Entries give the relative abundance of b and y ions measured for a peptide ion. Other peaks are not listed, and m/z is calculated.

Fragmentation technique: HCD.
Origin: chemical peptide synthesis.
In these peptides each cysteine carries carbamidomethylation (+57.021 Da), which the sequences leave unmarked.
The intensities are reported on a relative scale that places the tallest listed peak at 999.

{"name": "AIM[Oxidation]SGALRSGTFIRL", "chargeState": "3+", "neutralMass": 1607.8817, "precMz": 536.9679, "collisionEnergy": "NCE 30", "peaks": [[132.102, 50, "y(1)"], [185.128, 160, "b(2)"], [332.164, 70, "b(3)"], [401.287, 10, "y(3)"], [475.283, 20, "y(8)++"], [531.825, 40, "y(9)++"], [567.343, 40, "y(10)++"], [595.854, 190, "y(11)++"], [639.370, 699, "y(12)++"], [712.888, 999, "y(13)++"], [739.401, 10, "b(14)++"], [769.430, 20, "y(14)++"], [793.457, 20, "y(7)"]]}

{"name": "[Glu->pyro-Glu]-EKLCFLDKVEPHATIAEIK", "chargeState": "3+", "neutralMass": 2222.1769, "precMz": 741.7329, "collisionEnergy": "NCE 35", "peaks": [[147.113, 999, "y(1)"], [240.134, 819, "b(2)"], [260.197, 999, "y(2)"], [287.184, 10, "y(5)++"], [353.218, 689, "b(3)"], [373.226, 20, "y(7)++"], [387.204, 120, "b(6)++"], [389.239, 100, "y(3)"], [441.756, 360, "y(8)++"], [460.277, 220, "y(4)"], [490.282, 410, "y(9)++"], [513.249, 270, "b(4)"], [604.338, 50, "y(11)++"], [622.821, 40, "b(10)++"], [660.317, 180, "b(5)"], [668.385, 110, "y(12)++"], [671.347, 30, "b(11)++"], [674.408, 240, "y(6)"], [725.899, 150, "y(13)++"], [739.877, 120, "b(12)++"], [745.445, 509, "y(7)"], [773.401, 130, "b(6)"], [775.395, 120, "b(13)++"], [782.441, 70, "y(14)++"], [825.919, 150, "b(14)++"], [855.975, 70, "y(15)++"], [882.504, 200, "y(8)"], [888.428, 200, "b(7)"], [917.980, 110, "b(16)++"], [935.990, 60, "y(16)++"], [979.557, 440, "y(9)"], [982.501, 120, "b(17)++"], [992.532, 50, "y(17)++"], [1016.523, 70, "b(8)"], [1108.600, 120, "y(10)"], [1115.592, 70, "b(9)"], [1207.668, 80, "y(11)"], [1244.634, 180, "b(10)"], [1335.763, 20, "y(12)"], [1450.790, 30, "y(13)"]]}

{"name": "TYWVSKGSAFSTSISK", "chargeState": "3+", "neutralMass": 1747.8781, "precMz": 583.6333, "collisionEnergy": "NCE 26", "peaks": [[147.113, 10, "y(1)"], [234.145, 30, "y(2)"], [265.118, 140, "b(2)"], [451.198, 30, "b(3)"], [535.309, 20, "y(5)"], [556.801, 30, "y(11)++"], [600.317, 150, "y(12)++"], [622.341, 60, "y(6)"], [649.851, 210, "y(13)++"], [742.891, 999, "y(14)++"], [769.409, 30, "y(7)"], [824.422, 20, "y(15)++"], [840.446, 20, "y(8)"], [980.484, 10, "b(9)"], [984.500, 60, "y(10)"], [1199.627, 40, "y(12)"]]}

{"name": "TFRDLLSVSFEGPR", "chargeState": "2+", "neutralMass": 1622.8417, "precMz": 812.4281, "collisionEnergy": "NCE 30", "peaks": [[175.119, 333, "y(1)"], [329.193, 999, "y(3)"], [405.224, 166, "b(3)"], [692.336, 166, "y(6)"], [791.405, 833, "y(7)"], [878.437, 333, "y(8)"], [991.521, 333, "y(9)"], [1104.605, 333, "y(10)"], [1219.632, 333, "y(11)"], [1295.663, 666, "b(11)"]]}

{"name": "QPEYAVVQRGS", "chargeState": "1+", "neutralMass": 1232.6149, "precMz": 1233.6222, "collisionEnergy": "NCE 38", "peaks": [[226.119, 278, "b(2)"], [319.172, 250, "y(3)"], [355.161, 472, "b(3)"], [447.231, 222, "y(4)"], [546.299, 194, "y(5)"], [589.262, 416, "b(5)"], [688.330, 333, "b(6)"], [879.468, 999, "y(8)"], [1105.564, 222, "y(10)"], [1128.580, 278, "b(10)"]]}